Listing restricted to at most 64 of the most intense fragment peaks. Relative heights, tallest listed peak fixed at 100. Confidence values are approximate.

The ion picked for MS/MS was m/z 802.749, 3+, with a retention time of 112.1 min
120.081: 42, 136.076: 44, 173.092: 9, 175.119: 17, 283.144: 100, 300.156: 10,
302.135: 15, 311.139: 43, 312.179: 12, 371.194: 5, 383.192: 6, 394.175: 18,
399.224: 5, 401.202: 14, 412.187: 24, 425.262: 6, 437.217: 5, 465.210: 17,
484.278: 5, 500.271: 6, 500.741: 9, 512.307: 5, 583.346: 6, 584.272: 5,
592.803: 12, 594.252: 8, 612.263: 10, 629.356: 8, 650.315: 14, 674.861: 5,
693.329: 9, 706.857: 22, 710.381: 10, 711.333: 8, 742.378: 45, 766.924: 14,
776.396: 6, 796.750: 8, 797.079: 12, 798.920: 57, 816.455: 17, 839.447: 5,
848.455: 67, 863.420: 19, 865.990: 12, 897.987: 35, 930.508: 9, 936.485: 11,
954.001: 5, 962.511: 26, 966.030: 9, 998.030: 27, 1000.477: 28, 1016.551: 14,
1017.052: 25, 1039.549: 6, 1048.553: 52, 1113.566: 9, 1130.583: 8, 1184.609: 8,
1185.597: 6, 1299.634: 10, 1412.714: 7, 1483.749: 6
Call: FYTAEVVLALDAIHSM[Oxidation]GFIHR, firm, 99%
Elemental formula: C111H168N28O30S; Share of listed intensity explained: 96%; Cleavages seen: 18 of 20; Residues whose order the peaks leave open: F1-Y2, G17-F18
Interpreted peaks:
120.081: 42 "imm. F", 136.076: 44 "imm. Y", 173.092: 9 "internal TA", 175.119: 17 "y1", 283.144: 100 "a2", 300.156: 10 "internal AEV",
302.135: 15 "internal TAE", 311.139: 43 "b2", 312.179: 12 "y2", 371.194: 5 "internal ALDA", 383.192: 6 "?", 394.175: 18 "b3-H2O",
399.224: 5 "internal AEVV", 401.202: 14 "internal TAEV", 412.187: 24 "b3", 425.262: 6 "y3", 437.217: 5 "internal DAIH", 465.210: 17 "b4-H2O",
484.278: 5 "?", 500.271: 6 "?", 500.741: 9 "y8^2+", 512.307: 5 "?", 583.346: 6 "?", 584.272: 5 "a5",
592.803: 12 "y10^2+", 594.252: 8 "b5-H2O", 612.263: 10 "b5", 629.356: 8 "y5", 650.315: 14 "y11^2+", 674.861: 5 "y12-CH4SO^2+",
693.329: 9 "b6-H2O", 706.857: 22 "y12^2+", 710.381: 10 "y13-CH4SO^2+", 711.333: 8 "b6", 742.378: 45 "y13^2+", 766.924: 14 "y14-CH4SO^2+",
776.396: 6 "y6", 796.750: 8 "parent-H2O^3+", 797.079: 12 "parent-NH3^3+", 798.920: 57 "y14^2+", 816.455: 17 "y15-CH4SO^2+", 839.447: 5 "y15-H2O^2+",
848.455: 67 "y15^2+", 863.420: 19 "y7", 865.990: 12 "y16-CH4SO^2+", 897.987: 35 "y16^2+", 930.508: 9 "y17-CH4SO^2+", 936.485: 11 "y8-CH4SO",
954.001: 5 "y17-NH3^2+", 962.511: 26 "y17^2+", 966.030: 9 "y18-CH4SO^2+", 998.030: 27 "y18^2+", 1000.477: 28 "y8", 1016.551: 14 "y19-CH4SO^2+",
1017.052: 25 "y19-CH4SO^2+ 13C", 1039.549: 6 "y19-H2O^2+", 1048.553: 52 "y19^2+", 1113.566: 9 "y9", 1130.583: 8 "?", 1184.609: 8 "y10",
1185.597: 6 "?", 1299.634: 10 "y11", 1412.714: 7 "y12", 1483.749: 6 "y13"

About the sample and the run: The sample originates from Homo sapiens. The sample: material: cultured breast cancer cells. The digestion used trypsin. Fragmentation by HCD.